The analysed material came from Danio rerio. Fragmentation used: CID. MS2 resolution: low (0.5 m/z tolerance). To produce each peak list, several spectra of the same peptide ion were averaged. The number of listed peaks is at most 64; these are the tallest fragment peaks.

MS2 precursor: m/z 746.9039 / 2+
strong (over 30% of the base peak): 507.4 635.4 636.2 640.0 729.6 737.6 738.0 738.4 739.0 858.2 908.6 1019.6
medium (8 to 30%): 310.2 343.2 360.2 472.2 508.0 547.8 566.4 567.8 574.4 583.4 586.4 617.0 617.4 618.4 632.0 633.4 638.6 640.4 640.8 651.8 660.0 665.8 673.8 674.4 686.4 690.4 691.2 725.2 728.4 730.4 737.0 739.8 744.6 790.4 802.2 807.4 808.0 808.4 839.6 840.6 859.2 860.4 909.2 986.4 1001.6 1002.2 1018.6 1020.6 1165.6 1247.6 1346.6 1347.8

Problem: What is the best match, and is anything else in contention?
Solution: ITLEQTGDKFNVK
Confidence: near certain, 99%

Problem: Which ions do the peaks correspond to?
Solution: b3-H2O = 310.2; y3-NH3 = 343.2; y3 = 360.2; y4 = 507.4; y10++ = 583.4; y5-H2O = 617.4; y5 = 635.4; y11++ = 640.0; b6 = 686.4; y12++ = 690.4; prec-H2O++ = 737.6; y7-NH3 = 790.4; y7 = 807.4; b8 = 858.2; b8 13C = 859.2; y8 = 908.6; b9 = 986.4; y9-H2O = 1018.6; y10 = 1165.6; b11 = 1247.6; b12 = 1346.6

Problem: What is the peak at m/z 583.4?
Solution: The ion observed at m/z 583.4 is y10++. It represents the last 10 residues (EQTGDKFNVK), charge 2+.

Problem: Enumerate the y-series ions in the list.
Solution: y3, y4, y5, y7, y8, y10, y11 and y12.

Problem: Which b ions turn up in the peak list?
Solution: b6, b8, b9, b11 and b12.